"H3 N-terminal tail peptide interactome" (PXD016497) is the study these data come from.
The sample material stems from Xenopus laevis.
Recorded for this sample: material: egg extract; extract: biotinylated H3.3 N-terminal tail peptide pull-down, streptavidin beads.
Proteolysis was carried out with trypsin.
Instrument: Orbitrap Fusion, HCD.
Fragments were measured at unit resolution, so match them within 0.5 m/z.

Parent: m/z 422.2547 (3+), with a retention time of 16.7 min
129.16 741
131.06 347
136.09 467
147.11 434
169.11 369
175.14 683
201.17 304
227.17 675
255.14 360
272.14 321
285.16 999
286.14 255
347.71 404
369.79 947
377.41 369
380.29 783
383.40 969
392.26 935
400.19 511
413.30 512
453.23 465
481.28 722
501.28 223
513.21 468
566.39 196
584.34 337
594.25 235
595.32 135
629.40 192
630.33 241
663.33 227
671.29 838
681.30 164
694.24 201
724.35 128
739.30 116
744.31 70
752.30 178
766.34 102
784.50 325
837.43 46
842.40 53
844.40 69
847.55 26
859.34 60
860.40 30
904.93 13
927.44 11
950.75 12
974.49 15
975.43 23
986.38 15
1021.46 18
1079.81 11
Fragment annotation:
175.14	y1
272.14	y2
400.19	y3
513.21	y4
584.34	y5
671.29	y6
784.50	y7
285.16	b2
481.28	b4
594.25	b5
681.30	b6
752.30	b7
663.33	b6-H2O
847.55	b8-H2O
975.43	b9-H2O
129.16	a1
566.39	a5
Putative peptide: RQPVLSALQPR
P(correct): 99%
Monoisotopic mass: 1263.7412 Da | Bond coverage: 8 of 10 | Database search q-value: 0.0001 | Neutral mass: 1263.742 Da